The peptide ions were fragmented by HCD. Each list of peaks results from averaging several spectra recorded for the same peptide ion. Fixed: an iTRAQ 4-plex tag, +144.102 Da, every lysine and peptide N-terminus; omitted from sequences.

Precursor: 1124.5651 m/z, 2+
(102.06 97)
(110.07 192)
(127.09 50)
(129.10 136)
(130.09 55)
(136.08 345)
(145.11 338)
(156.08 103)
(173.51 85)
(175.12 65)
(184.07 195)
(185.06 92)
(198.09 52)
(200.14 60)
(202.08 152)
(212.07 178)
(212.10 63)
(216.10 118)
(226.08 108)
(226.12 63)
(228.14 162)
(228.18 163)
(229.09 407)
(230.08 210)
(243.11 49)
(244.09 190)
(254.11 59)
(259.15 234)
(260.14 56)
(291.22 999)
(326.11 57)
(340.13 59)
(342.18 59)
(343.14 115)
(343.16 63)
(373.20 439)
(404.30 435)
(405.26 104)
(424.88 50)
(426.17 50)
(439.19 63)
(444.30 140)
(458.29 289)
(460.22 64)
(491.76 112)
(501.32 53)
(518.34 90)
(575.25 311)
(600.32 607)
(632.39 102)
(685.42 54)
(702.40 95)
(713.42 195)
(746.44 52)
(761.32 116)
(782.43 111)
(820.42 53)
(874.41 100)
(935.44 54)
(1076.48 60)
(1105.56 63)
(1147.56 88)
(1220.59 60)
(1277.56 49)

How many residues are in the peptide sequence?
The peptide is 17 residues long.

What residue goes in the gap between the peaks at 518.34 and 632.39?
Measured gap 114.05 versus residue mass 114.04: a match to asparagine (N).

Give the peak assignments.
  291.22 y1 +K
  404.30 y2 +L
  518.34 y3 +N
  632.39 y4 +N
  746.44 y5 +N
  1105.56 y8 +MNN
  1220.59 y9 +D
  259.15 b1 +N
  373.20 b2 +N
  600.32 b4 +IN
  713.42 b5 +L
  501.32 y3-NH3
  782.43 b6-H2O
  458.29 a3
  685.42 a5
  342.18 internal NIN
  343.14 internal NNN
  145.11 whole tag

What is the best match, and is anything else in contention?
NNINLSLDDMNNNNNLK - 99%